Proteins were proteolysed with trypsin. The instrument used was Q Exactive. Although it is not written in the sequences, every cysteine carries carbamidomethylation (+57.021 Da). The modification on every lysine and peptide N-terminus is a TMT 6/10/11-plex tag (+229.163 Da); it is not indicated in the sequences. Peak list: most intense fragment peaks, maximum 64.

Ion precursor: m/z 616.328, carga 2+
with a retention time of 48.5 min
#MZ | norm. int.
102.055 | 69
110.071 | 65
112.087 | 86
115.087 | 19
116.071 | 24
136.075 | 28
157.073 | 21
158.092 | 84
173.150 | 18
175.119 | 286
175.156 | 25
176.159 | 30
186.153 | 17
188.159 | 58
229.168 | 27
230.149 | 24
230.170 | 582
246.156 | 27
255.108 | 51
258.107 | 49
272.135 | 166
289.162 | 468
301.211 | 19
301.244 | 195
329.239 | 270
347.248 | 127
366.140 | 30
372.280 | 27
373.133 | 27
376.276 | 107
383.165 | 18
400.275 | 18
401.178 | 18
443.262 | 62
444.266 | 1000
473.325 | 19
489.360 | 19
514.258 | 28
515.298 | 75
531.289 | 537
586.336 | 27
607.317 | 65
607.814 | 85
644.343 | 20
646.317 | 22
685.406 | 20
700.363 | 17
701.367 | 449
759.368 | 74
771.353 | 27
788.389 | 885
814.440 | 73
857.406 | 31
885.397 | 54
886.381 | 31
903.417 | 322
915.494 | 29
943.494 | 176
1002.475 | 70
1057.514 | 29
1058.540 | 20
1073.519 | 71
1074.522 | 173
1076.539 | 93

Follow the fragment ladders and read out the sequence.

The precursor sits at m/z 616.328 with charge 2+, so the neutral mass is 1230.641 Da.

y series, reading in from the C-terminus, initial value water plus a proton (19.018):
y1 175.119: +156.101 = R
y2 289.162: +114.043 = N
y4 531.289: +242.127 = a gap that could be E + L/I
y5 646.317: +115.028 = D
y7 788.389: +142.072 = perhaps A + A
y8 903.417: +115.028 = perhaps D
Gap from the last y ion to MH+: 328.23 = V with the terminal +229.16

The b ladder begins at 1.007 (a proton) and is read from the N-terminus:
b1 329.239: +328.232 = V with the terminal +229.16
b2 444.266: +115.027 = perhaps D
b3 515.298: +71.032 = A
b4 586.336: +71.038 = A
b5 701.367: +115.031 = D
b7 943.494: +242.127 = a gap that could be E + L/I
From the last b ion to the whole peptide (MH+, less water): 270.14 = a gap that could be N + R

From these steps alone: V[gap 115.027]AAD[gap 242.127]NR.

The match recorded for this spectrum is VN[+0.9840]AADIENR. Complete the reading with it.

N[+0.9840] accounts for the 115.027 gap (calc. 115.027).
IE accounts for the 242.127 gap (calc. 242.127).
The peptide's calculated mass is 1230.641 Da.

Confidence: 0.99
Ions assigned: 102.06: immonium E; 112.09: immonium R-17; 158.09: y1-17; 175.12: y1; 230.17: cleaved tag; 258.11: internal N[+0.9840]AA; 272.14: y2-17; 289.16: y2; 301.24: a1; 329.24: b1; 373.13: internal N[+0.9840]AAD; 401.18: y3-17; 444.27: b2; 514.26: y4-17; 515.30: b3; 531.29: y4; 586.34: b4; 607.32: prec-18^2; 607.81: prec-17^2; 646.32: y5; 701.37: b5; 788.39: y7; 886.38: y8-17; 903.42: y8; 915.49: a7; 943.49: b7